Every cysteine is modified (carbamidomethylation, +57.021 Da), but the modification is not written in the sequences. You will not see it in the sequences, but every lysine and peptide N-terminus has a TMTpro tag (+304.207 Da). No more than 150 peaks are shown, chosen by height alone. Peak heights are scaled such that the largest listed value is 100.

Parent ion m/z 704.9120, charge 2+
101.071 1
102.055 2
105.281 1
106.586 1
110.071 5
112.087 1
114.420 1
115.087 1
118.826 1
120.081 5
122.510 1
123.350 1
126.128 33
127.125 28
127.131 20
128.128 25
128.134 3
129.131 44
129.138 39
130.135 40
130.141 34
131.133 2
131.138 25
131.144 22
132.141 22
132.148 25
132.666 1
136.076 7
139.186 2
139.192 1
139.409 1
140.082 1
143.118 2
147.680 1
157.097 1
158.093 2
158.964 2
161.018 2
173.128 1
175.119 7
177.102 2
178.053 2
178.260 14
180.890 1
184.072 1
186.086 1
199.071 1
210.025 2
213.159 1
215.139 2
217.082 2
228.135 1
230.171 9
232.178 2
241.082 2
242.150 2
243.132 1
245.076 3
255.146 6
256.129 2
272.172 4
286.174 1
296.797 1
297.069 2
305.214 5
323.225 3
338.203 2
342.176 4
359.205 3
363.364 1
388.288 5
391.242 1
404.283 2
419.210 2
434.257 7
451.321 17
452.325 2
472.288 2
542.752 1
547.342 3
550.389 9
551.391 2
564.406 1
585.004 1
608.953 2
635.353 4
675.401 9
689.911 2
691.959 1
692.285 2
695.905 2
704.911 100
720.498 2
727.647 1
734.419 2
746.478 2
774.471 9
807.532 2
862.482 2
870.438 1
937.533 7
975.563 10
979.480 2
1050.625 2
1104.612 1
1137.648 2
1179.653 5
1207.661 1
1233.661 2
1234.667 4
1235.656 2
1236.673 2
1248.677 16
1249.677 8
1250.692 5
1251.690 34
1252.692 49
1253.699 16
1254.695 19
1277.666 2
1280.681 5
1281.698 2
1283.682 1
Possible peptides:
* ELQVYISPR [confident, 99%]
Chemical formula: C58[13C]7H106N14[15N]2O18 | Calculated mass: 1407.8047 Da | Mass error: +3.4 ppm | Bond coverage: 8 of 8 | Precursor neutral mass: 1407.809 Da
Fragment annotation: 101.071 [Q immonium]; 102.055 [E immonium]; 112.087 [R-NH3 immonium]; 126.128 [tag reporter]; 127.125 [tag reporter]; 127.131 [tag reporter]; 128.128 [tag reporter]; 128.134 [tag reporter]; 129.131 [tag reporter]; 129.138 [tag reporter]; 130.135 [tag reporter]; 130.141 [tag reporter]; 131.133 [tag reporter]; 131.138 [tag reporter]; 131.144 [tag reporter]; 132.141 [tag reporter]; 132.148 [tag reporter]; 136.076 [Y immonium]; 158.093 [y1-NH3]; 175.119 [y1]; 228.135 [y4-NH3++]; 255.146 [y2-NH3]; 272.172 [y2]; 305.214 [tag ion]; 342.176 [y3-NH3]; 359.205 [y3]; 434.257 [b1]; 472.288 [y4]; 547.342 [b2]; 635.353 [y5]; 675.401 [b3]; 695.905 [parent-H2O++]; 704.911 [parent++]; 734.419 [y6]; 746.478 [a4]; 774.471 [b4]; 862.482 [y7]; 937.533 [b5]; 975.563 [y8]; 1050.625 [b6]; 1137.648 [b7]

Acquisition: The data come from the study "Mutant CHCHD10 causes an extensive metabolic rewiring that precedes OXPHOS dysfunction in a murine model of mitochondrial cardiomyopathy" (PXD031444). The sample material stems from Mus musculus. The sample: material: heart. Digestion protease: trypsin. Spectra were recorded on Orbitrap Fusion Lumos using HCD fragmentation.